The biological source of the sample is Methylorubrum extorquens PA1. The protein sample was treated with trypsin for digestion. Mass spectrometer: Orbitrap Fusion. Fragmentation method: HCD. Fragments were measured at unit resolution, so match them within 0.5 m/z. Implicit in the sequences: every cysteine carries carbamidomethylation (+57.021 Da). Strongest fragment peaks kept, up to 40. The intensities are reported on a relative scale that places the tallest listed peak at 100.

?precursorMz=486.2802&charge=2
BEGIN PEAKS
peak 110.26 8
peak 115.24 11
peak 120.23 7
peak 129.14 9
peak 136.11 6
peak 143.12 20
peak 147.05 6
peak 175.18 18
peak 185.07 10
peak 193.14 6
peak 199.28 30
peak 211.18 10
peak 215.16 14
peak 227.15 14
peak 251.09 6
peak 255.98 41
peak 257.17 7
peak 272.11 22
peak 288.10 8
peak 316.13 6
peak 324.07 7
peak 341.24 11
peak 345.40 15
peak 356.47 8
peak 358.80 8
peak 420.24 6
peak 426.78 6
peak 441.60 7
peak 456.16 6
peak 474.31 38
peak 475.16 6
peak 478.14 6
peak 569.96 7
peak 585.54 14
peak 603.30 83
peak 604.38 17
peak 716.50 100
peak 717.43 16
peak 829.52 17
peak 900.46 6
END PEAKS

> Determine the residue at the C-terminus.
Arginine (R).

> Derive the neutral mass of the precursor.
970.546 Da, obtained as 2 × (m/z − 1.00728).

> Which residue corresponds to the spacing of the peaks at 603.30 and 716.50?
Gap: 113.20 | Match: leucine or isoleucine (L/I) | Residue mass: 113.08

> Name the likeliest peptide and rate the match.
1. AAILEEGLR (confidence 0.99)

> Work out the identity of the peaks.
y1 at 175.18 | y2 at 288.10 | y3 at 345.40 | y4 at 474.31 | y5 at 603.30 | y6 at 716.50 | y6++ at 358.80 | y7 at 829.52 | y8 at 900.46 | b2 at 143.12 | a2 at 115.24 | a4 at 341.24 | y4 isotope at 475.16 | y5 isotope at 604.38 | y6 isotope at 717.43

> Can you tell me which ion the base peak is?
Peak m/z 716.50 -> y6: the last 6 residues (LEEGLR), charge 1+.

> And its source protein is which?
ANTAR domain-containing protein (BK022_01320, A0A1S1PAY7), residues 18 to 26.

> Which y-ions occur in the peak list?
y1, y2, y3, y4, y5, y6, y7 and y8.